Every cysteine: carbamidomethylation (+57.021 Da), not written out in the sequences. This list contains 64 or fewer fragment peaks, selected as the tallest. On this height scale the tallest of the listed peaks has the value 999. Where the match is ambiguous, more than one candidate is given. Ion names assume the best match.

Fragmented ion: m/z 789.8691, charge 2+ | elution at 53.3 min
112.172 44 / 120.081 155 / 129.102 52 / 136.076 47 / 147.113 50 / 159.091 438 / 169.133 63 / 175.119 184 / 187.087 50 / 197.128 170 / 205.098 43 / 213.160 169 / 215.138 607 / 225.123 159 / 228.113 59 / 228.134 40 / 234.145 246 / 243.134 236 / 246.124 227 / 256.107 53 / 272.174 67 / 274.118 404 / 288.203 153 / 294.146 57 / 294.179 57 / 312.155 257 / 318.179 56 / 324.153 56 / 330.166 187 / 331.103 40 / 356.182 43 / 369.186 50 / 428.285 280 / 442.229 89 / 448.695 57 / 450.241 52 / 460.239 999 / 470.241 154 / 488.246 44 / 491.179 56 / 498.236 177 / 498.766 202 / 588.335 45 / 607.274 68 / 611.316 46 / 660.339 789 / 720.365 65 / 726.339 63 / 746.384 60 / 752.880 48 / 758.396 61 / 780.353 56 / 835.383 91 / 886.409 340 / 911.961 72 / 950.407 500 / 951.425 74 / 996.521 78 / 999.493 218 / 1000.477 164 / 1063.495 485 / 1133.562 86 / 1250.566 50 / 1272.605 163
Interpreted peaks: y1 at 147.113; y2 at 234.145; y4 at 460.239; y5 at 607.274; y6 at 720.365; y7 at 835.383; y8 at 950.407; y9 at 1063.495; b2 at 243.134; b3 at 330.166; y1-H2O at 129.102; y4-H2O at 442.229; y8-CH4SO at 886.409; y9-CH4SO at 999.493; y11-CH4SO at 1272.605; b2-H2O at 225.123; b3-H2O at 312.155; b4-H2O at 498.236; b5-H2O at 611.316; b6-H2O at 726.339; a2 at 215.138; internal SW-CO at 246.124; internal SW-H2O at 256.107; internal SW at 274.118; internal DDLM(ox) at 491.179; immonium W at 159.091
Match: ELSWLDDLM(ox)PESK
Match probability: 99%
PTMs: oxidation on M9
Calculated mass: 1577.7283 Da
Error: -3.0 ppm
Matched intensity: 61%
Bonds covered: 10 of 12
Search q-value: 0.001

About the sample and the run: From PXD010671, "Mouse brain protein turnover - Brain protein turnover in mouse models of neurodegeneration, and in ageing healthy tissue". The sample was obtained from Mus musculus. Sample details: medium: heavy lysine (13C6-lysine) diet. The digesting enzyme was trypsin. Run on Q Exactive, fragmented with HCD.